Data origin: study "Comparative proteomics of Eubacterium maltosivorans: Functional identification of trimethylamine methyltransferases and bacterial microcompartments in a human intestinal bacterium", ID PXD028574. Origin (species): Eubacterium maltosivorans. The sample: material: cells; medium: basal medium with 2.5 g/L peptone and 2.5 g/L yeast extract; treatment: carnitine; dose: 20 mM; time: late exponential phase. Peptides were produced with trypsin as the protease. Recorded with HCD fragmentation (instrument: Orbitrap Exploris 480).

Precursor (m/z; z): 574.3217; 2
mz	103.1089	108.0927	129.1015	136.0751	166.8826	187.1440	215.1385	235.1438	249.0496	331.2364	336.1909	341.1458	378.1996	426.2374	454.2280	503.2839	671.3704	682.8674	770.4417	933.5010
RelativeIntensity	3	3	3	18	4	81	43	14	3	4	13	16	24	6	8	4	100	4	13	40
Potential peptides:
1. TIYVPAGDIAK (very strong, 99%)
Mods: none; Chemical formula: C53H86N12O16; Calculated monoisotopic mass: 1146.6285 Da; Share of listed intensity explained: 91%; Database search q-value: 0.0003; Source protein: 2-oxoacid:ferredoxin oxidoreductase subunit gamma (CPZ25_019430, A0A4P9CCN2); Taxon: Eubacterium maltosivorans; Precursor neutral mass: 1146.629 Da; Residues whose order the peaks leave open: T1-I2, P5-A6, G7-D8, I9-K11
Fragment assignments: 331.2364 is y3; 503.2839 is y5; 671.3704 is y7; 336.1909 is y7^2; 770.4417 is y8; 933.5010 is y9; 215.1385 is b2; 378.1996 is b3; 129.1015 is y1-18; 187.1440 is a2; 341.1458 is internal-PAGD; 454.2280 is internal-PAGDI; 136.0751 is imm Y